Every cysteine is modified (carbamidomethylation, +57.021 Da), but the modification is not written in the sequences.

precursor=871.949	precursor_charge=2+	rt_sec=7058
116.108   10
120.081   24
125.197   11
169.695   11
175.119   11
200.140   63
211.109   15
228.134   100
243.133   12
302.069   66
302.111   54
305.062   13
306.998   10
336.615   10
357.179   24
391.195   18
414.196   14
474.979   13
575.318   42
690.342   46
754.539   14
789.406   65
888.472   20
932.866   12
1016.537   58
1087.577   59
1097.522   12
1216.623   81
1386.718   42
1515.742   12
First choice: NLEGLEAQVVDALSER
ID confidence: very strong
Mods: none | Intensity explained: 72% | Backbone bonds with an ion: 12 of 15 | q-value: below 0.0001 | Observed mass: 1741.883 Da | Residues whose order the peaks leave open: N1-L2, A12-L13, S14-E15
Fragment ions:
175.119 y1
200.140 a2
211.109 b2-NH3
228.134 b2
243.133 LE internal
357.179 b3
391.195 y3
414.196 b4
575.318 y5
690.342 y6
789.406 y7
888.472 y8
1016.537 y9
1087.577 y10
1216.623 y11
1386.718 y13
1515.742 y14

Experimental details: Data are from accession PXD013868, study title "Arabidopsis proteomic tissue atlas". The sample was prepared from Arabidopsis thaliana. Atlas of the proteome and phosphoproteome of 30 tissues of Arabidopsis thaliana Col-0, with protein complex profiling by size-exclusion chromatography in leaf, flower and root, and a seed protein chase experiment with cycloheximide or MG132 over 8 to 24 h. Each sample was deeply fractionated offline, so runs are fractions of samples. The sample: strain: Columbia-0; genotype: wild type. Digestion: trypsin. Fragment spectra were generated by HCD and measured on Q Exactive HF.